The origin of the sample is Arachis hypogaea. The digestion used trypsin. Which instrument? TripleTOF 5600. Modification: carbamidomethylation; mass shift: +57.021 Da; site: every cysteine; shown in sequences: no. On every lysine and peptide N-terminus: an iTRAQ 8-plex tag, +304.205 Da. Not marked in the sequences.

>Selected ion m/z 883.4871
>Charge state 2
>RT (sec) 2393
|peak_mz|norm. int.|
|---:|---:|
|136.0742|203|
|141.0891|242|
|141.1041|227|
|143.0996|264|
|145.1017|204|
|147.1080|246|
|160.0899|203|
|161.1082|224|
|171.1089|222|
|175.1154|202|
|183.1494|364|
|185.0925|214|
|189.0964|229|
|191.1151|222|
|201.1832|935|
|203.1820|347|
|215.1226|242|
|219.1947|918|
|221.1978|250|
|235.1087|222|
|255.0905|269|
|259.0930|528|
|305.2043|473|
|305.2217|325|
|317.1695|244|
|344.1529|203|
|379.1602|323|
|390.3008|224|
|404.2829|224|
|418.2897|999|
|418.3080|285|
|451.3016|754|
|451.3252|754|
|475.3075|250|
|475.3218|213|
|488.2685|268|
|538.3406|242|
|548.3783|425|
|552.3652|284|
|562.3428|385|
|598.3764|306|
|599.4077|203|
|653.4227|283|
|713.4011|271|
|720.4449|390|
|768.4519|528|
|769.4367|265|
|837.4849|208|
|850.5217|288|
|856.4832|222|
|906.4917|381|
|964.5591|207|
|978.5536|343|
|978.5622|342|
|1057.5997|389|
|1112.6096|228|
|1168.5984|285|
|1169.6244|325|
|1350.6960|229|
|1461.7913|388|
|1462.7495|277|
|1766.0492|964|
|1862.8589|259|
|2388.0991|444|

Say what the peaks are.
y1 +K at 451.3252, y2 +F at 598.3764, y3 +D at 713.4011, b1 +L at 418.2897, b2 +G at 475.3218, b3 +S at 562.3428, b6 +ASW at 906.4917, b8 +FD at 1168.5984, a1 at 390.3008

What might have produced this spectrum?
1. LGSASWFDFK: 99%

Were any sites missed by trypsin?
No missed sites.